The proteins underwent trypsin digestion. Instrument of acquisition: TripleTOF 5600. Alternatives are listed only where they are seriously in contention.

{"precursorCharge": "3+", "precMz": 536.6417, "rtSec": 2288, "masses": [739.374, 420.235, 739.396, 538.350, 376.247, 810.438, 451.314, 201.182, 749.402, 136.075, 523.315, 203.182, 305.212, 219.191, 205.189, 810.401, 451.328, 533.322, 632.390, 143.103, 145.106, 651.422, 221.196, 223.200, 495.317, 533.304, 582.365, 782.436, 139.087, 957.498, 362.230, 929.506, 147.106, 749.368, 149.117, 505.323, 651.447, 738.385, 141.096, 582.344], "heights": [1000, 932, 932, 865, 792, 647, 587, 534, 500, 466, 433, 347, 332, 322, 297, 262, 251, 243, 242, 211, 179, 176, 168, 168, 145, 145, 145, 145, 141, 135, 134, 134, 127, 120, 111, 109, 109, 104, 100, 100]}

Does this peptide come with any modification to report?
Yes, as follows: an iTRAQ 8-plex tag on the N-terminus and an iTRAQ 8-plex tag on K9.

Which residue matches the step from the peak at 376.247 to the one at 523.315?
The two peaks differ by 147.068; this matches phenylalanine (F), residue mass 147.068.

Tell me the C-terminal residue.
Lysine (K).

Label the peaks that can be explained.
451.314: y1 +K[+304.2054]
538.350: y2 +S
651.422: y3 +L
376.247: b1 +[+304.2054]-A
523.315: b2 +F
739.396: b4 +TD
810.438: b5 +A
957.498: b6 +F
495.317: a2
782.436: a5
929.506: a6
305.212: cleaved tag

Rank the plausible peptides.
[+304.2054]-AFTDAFLSK[+304.2054]
Posterior probability: 99%

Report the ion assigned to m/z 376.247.
The ion b1 accounts for m/z 376.247: the first residue (A), charge 1+.

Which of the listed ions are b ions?
b1, b2, b4, b5 and b6.